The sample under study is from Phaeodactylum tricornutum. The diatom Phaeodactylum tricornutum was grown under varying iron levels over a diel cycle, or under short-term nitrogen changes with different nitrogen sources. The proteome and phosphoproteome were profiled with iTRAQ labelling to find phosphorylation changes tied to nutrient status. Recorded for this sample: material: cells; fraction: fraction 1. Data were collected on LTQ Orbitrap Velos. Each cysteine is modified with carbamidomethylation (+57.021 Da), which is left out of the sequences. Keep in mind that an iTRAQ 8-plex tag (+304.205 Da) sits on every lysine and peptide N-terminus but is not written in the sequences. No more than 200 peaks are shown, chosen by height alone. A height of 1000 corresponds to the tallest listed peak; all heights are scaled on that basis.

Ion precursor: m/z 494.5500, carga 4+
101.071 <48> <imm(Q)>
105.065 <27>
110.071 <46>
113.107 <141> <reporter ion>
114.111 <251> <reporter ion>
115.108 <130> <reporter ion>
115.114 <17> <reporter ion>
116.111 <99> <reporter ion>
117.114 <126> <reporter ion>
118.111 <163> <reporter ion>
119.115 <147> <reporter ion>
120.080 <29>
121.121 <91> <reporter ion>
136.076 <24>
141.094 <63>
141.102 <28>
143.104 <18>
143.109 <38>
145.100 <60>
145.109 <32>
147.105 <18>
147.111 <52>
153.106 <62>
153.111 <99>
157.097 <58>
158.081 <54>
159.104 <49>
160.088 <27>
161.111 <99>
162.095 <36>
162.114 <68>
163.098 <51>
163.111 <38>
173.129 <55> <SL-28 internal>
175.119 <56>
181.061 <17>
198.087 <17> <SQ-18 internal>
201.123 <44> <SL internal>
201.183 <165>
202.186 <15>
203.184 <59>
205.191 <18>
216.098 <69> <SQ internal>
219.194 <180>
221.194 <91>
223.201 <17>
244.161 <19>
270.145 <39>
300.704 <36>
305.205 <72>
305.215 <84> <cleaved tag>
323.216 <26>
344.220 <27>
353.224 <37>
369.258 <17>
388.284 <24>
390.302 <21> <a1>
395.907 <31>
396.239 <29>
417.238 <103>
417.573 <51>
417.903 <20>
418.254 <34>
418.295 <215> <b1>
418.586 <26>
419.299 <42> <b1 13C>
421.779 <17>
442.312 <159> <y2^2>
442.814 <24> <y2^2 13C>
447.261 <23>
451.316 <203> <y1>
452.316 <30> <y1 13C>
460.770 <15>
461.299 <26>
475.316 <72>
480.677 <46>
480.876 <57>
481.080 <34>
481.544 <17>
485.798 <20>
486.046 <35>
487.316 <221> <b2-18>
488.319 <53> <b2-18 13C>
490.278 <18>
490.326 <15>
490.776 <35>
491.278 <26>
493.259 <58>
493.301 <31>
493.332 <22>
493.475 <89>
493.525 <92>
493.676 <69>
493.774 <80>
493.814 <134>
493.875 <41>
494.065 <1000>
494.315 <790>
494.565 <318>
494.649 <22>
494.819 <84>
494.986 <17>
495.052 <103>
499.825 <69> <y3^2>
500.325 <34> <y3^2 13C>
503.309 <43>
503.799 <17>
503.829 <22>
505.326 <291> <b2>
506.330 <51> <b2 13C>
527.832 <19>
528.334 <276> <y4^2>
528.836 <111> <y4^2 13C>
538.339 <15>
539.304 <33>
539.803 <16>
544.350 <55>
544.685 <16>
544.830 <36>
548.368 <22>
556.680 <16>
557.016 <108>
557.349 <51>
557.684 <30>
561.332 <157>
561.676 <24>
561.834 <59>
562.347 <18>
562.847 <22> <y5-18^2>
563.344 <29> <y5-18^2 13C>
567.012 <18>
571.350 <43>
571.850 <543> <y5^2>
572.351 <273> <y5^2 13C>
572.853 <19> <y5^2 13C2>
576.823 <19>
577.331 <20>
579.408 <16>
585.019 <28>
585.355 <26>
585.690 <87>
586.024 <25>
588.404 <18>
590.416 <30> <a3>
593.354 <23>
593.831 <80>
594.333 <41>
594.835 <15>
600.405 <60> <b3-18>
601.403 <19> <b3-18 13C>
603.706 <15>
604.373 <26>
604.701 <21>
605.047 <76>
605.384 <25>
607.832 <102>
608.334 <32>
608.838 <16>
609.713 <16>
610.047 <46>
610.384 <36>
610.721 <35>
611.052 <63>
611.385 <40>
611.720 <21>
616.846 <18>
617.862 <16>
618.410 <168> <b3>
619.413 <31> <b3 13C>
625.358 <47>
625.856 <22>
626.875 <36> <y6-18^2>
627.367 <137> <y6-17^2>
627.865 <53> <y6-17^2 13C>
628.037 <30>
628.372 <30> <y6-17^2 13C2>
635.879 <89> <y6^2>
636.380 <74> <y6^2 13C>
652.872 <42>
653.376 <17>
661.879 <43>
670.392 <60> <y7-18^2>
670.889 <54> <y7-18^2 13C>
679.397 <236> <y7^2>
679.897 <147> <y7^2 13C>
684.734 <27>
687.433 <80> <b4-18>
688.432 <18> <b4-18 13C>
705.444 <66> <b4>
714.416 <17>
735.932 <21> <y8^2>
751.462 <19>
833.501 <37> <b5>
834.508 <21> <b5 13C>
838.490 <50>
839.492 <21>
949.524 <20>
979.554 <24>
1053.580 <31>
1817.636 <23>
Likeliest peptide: ISLSQSGDKK - 99%
Mods: only the fixed ones
Formula: C65[13C]21H151N22[15N]3O26
Matched intensity: 41%
Neutral mass: 1974.171 Da
Order not fixed by the main ion series: none